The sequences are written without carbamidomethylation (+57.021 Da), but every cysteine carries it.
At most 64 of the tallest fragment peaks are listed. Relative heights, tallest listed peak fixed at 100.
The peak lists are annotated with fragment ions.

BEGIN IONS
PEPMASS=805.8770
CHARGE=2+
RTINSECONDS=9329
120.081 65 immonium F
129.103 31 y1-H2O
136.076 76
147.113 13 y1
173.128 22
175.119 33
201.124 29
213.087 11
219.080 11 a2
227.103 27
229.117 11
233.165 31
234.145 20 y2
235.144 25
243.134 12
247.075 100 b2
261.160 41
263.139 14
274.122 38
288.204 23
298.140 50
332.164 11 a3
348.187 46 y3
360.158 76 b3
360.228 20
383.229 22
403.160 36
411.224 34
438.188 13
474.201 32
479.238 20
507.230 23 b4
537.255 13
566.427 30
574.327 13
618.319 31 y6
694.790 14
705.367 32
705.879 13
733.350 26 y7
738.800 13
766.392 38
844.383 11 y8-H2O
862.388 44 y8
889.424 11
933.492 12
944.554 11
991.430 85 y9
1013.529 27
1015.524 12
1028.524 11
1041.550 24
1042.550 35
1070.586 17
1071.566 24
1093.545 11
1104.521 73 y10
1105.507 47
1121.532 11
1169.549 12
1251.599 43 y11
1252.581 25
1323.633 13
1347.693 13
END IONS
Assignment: MDIFLEEDGNVNSK - almost certain, 99%
Chemical formula: C68H107N17O26S
Share of listed intensity explained: 39%
Cleavages seen: 10 of 13
Protein: Coagulation factor XIII A chain (F13A1, P00488)
Residues: 351-364
Measured neutral mass: 1609.739 Da
Residues whose order the peaks leave open: M1-D2, G9-V11

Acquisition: Organism(s): Homo sapiens. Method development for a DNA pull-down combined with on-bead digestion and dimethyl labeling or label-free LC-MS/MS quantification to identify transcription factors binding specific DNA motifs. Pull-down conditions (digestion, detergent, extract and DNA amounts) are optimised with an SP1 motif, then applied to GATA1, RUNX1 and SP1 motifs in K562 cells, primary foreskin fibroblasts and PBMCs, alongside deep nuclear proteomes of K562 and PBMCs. Recorded for this sample: material: peripheral blood mononuclear cell nuclear extract; treatment: none (nuclear proteome); extract: nuclear extract, FASP digest; method: label-free, UPS2 spike-in. Spectra were acquired by HCD fragmentation.